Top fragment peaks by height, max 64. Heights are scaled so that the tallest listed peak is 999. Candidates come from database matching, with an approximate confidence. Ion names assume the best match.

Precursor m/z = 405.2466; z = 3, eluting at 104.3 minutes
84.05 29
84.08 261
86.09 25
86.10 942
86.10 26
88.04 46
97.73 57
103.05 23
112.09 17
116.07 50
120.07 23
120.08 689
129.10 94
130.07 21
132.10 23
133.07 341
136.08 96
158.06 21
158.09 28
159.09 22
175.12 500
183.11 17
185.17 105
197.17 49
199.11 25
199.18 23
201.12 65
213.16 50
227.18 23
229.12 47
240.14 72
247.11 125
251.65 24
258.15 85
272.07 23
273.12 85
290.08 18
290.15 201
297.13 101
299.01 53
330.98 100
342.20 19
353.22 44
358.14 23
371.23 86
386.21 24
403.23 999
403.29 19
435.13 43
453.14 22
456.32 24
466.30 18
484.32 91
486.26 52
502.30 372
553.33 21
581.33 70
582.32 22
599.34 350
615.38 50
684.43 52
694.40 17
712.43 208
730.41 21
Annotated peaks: y1 +R (175.12), y2 +D (290.15), y3 +L (403.23), y4 +V (502.30), y4++ (251.65), y6 +DL (730.41), b2 +KE (258.15), b3 +I (371.23), b4 +I (484.32), b5 +D (599.34), b6 +L (712.43), y1-NH3 (158.09), y2-NH3 (273.12), y3-NH3 (386.21), b2-H2O (240.14), b3-H2O (353.22), b4-H2O (466.30), b5-H2O (581.33), b5-NH3 (582.32), a4 (456.32), a6 (684.43), int. LV-CO (185.17), int. II-CO (199.18), int. ID-CO (201.12), int. LV (213.16), int. II (227.18), int. ID (229.12), int. IID (342.20), Imm-E-H2O (84.05), Imm-K-NH3 (84.08), Imm-L/I (86.10), Imm-D (88.04), Imm-R-NH3 (112.09)
Sequence: KEIIDLVLDR [50%] / KELIDLVLDR [50%]
Mass alone cannot separate the I and L versions.

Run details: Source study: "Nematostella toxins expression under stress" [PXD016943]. The sample was obtained from Nematostella vectensis. Sample conditions: material: whole polyps (3 females pooled); strain: North Carolina population; treatment: control (20 °C, normal conditions). enzyme=trypsin. Fragmentation by HCD; spectra measured on Q Exactive.